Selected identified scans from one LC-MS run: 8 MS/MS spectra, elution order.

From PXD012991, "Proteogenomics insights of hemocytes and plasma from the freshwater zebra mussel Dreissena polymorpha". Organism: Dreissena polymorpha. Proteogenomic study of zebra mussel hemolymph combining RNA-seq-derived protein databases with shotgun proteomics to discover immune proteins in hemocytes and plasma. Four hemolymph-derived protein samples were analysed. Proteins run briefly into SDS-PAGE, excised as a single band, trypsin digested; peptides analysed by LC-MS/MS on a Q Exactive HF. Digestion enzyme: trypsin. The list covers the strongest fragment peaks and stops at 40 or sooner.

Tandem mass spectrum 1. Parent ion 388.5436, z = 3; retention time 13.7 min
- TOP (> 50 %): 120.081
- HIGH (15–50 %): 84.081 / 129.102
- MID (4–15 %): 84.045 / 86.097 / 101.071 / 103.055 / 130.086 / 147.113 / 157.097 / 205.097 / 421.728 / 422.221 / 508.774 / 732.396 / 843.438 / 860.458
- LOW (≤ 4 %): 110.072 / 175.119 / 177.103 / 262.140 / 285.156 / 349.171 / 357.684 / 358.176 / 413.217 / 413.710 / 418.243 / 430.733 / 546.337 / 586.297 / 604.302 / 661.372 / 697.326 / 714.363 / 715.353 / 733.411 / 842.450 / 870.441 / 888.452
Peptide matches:
  FGVQADRKDK | secure
Organism: Dreissena polymorpha
Explained peaks: 120.08 imm F | 129.10 y1-18 | 84.08 imm K-17 | 732.40 y6 | 101.07 imm Q | 147.11 y1 | 130.09 y1-17 | 860.46 y7 | 422.22 y7-17(2+) | 157.10 int GV | 205.10 b2 | 421.73 y7-18(2+) | 508.77 y9(2+) | 84.05 imm Q-17 | 843.44 y7-17 | 177.10 a2 | 661.37 y5 | 430.73 y7(2+) | 842.45 y7-18 | 546.34 y4 | 262.14 y2 | 285.16 int GVQ

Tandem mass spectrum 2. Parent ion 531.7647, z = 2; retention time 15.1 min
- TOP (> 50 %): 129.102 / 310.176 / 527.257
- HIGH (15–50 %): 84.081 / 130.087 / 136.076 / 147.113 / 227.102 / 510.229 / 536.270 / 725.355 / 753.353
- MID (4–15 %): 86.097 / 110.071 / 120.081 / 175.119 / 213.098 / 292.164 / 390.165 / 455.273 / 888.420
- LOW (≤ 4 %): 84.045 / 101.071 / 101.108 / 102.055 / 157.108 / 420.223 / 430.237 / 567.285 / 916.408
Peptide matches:
  RGPTDPEYK | probable
Organism: Dreissena polymorpha
Explained peaks: 527.26 b5 | 129.10 y1-18 | 310.18 y2 | 84.08 imm K-17 | 147.11 y1 | 753.35 b7 | 536.27 y4 | 136.08 imm Y | 130.09 y1-17 | 227.10 int PE | 510.23 b5-17 | 725.36 a7 | 888.42 a8 | 390.17 int PEY | 292.16 y2-18 | 102.06 imm E | 916.41 b8 | 84.05 imm E-18 | 101.11 imm K

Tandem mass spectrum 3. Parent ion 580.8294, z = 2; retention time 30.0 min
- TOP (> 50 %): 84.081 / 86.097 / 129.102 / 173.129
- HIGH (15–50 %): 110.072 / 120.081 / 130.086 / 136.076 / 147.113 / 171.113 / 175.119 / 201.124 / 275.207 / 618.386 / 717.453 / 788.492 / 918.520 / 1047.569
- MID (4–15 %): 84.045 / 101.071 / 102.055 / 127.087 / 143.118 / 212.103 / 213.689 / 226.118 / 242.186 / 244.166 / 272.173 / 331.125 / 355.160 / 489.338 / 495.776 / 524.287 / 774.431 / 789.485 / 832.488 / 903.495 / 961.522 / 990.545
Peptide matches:
  LGSDAVETLKK | secure
Explained peaks: 129.10 y1-18 | 86.10 imm L/I | 84.08 imm K-17 | 171.11 b2 | 147.11 y1 | 1047.57 y10 | 618.39 y5 | 717.45 y6 | 788.49 y7 | 130.09 y1-17 | 275.21 y2 | 143.12 a2 | 489.34 y4 | 102.06 imm E | 990.55 y9 | 84.05 imm E-18 | 524.29 y10(2+) | 331.13 int GSDA | 355.16 b4-18 | 495.78 y9(2+)

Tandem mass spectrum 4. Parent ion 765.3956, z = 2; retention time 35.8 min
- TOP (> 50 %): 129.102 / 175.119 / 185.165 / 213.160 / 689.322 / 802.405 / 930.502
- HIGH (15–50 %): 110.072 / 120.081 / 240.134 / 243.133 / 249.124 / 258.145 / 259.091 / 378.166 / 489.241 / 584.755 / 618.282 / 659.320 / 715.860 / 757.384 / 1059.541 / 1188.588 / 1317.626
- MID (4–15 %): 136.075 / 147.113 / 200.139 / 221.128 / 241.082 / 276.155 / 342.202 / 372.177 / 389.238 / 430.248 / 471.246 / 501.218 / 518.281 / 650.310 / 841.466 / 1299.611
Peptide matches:
  VLEEEKLAENAER | secure
Organism: Dreissena polymorpha
Explained peaks: 802.41 y7 | 689.32 y6 | 185.17 a2 | 213.16 b2 | 175.12 y1 | 930.50 y8 | 1317.63 y11 | 1059.54 y9 | 1188.59 y10 | 489.24 y4 | 240.13 int EK-18 | 715.86 y12(2+) | 618.28 y5 | 259.09 int EE | 659.32 y11(2+) | 258.15 int EK | 243.13 int LE | 650.31 y11-18(2+) | 372.18 int LEE | 342.20 b3 | 471.25 b4 | 501.22 int LEEE | 241.08 int EE-18 | 841.47 b7 | 1299.61 y11-18

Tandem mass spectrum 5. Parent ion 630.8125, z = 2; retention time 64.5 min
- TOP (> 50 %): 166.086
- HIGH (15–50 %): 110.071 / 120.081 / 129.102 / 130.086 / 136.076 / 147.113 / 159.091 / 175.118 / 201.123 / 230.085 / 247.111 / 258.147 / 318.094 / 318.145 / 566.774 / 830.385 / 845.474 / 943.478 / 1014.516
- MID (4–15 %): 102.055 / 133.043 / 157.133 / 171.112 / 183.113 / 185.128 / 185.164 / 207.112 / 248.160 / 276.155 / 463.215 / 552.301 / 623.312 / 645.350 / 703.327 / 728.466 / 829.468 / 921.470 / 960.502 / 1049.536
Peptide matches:
  VM[Oxidation]ALYDYLEK | secure
Explained peaks: 129.10 y1-18 | 136.08 imm Y | 1014.52 y8 | 147.11 y1 | 247.11 b2 | 830.39 y6 | 130.09 y1-17 | 318.15 b3 | 258.15 y2-18 | 943.48 y7 | 183.11 b2-64 | 102.06 imm E | 552.30 y4 | 463.22 int ALYD | 921.47 b8-64 | 276.16 y2

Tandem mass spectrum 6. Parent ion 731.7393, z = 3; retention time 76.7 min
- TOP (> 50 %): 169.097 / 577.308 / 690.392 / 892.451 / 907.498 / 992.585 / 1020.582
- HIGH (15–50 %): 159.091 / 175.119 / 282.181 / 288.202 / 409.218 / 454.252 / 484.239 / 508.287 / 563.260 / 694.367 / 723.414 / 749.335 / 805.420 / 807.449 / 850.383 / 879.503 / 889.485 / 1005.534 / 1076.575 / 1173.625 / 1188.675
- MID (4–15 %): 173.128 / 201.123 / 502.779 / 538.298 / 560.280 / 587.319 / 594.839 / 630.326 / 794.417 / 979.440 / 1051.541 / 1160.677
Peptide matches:
  IPQIRDPSLPALSDLPASFR | secure
Organism: Dreissena polymorpha
Explained peaks: 577.31 y5 | 892.45 y8 | 690.39 y6 | 1020.58 b9 | 992.59 a9 | 907.50 b8 | 169.10 int PA | 1005.53 y9 | 1173.63 y11 | 1076.58 y10 | 805.42 y7 | 175.12 y1 | 409.22 y3 | 1188.68 b11 | 889.49 b8-18 | 282.18 int LPA | 484.24 int PALSD | 879.50 a8 | 454.25 b8(2+) | 723.41 b6 | 560.28 y5-17 | 1160.68 a11 | 587.32 y11(2+) | 594.84 b11(2+)
Another precursor seems to contribute: SLAHVWLQDYQTWC[Carbamidomethyl]DLR/3 at m/z 731.02, with 201.12 b2 | 288.20 y2 | 508.29 b5 | 563.26 y4 | 694.37 b6 | 749.34 y5 | 807.45 b7 | 850.38 y6

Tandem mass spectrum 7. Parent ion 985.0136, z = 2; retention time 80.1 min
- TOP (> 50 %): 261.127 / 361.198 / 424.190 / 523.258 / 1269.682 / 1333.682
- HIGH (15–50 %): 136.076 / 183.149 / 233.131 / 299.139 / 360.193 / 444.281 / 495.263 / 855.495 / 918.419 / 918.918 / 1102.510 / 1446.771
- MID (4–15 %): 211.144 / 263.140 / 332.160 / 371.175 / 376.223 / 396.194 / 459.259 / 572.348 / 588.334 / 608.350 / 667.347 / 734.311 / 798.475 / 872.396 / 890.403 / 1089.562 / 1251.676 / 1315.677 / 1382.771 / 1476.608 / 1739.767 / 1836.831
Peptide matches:
  M[Oxidation]LYVIPFSM[Oxidation]GPIGSPLSK | secure
Organism: Dreissena polymorpha
Explained peaks: 424.19 b3 | 1333.68 y13 | 1269.68 y13-64 | 261.13 b2 | 523.26 b4 | 136.08 imm Y | 233.13 a2 | 495.26 a4 | 360.19 b3-64 | 444.28 y4 | 183.15 int IP-28 | 1446.77 y14 | 855.50 y9 | 588.33 y6 | 396.19 a3 | 1382.77 y14-64 | 1089.56 y11 | 211.14 int IP | 459.26 b4-64 | 667.35 y13(2+) | 798.48 y8 | 376.22 int LYV | 1315.68 y13-18 | 263.14 int YV | 572.35 b5-64 | 332.16 int PFS

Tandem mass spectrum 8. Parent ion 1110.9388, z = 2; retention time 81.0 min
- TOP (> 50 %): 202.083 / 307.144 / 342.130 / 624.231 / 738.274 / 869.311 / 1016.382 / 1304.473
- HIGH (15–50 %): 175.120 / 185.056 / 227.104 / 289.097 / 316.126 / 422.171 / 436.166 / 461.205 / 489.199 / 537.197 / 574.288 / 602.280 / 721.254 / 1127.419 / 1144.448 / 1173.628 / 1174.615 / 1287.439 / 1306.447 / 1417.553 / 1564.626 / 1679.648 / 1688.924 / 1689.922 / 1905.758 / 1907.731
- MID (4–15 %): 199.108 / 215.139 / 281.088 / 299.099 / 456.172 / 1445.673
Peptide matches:
  NSNPEDFLC[Carbamidomethyl]QFMNSDDC[Carbamidomethyl]K | secure
Organism: Dreissena polymorpha
Explained peaks: 1304.47 y10 | 202.08 b2 | 307.14 y2 | 342.13 int PED | 738.27 y6 | 1016.38 y8 | 869.31 y7 | 624.23 y5 | 1417.55 y11 | 1127.42 y9-17 | 1564.63 y12 | 1905.76 y15 | 316.13 b3 | 489.20 int PEDF | 227.10 int PE | 1144.45 y9 | 422.17 y3 | 185.06 b2-17 | 1679.65 y13 | 1287.44 y10-17 | 537.20 y4 | 602.28 int PEDFL | 721.25 y6-17 | 436.17 int C[Carbamidomethyl]QF | 289.10 int C[Carbamidomethyl]Q | 199.11 int PE-28 | 456.17 int NPED | 299.10 b3-17